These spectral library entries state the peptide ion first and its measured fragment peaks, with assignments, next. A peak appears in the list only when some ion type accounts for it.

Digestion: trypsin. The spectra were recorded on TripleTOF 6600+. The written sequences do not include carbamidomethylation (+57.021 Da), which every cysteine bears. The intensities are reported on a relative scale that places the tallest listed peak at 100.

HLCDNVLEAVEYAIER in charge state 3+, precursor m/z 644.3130
175.118:29 "y1" | 417.241:29 "y3" | 488.277:14 "y4" | 762.383:29 "y6-H2O" | 763.360:29 "y6-NH3" | 780.397:100 "y6" | 834.409:43 "b7-H2O" | 879.451:29 "y7"
950.504:53 "y8" | 981.458:43 "b8" | 1052.483:43 "b9" | 1079.516:14 "y9" | 1192.611:12 "y10"
Assignment confidence: 0.99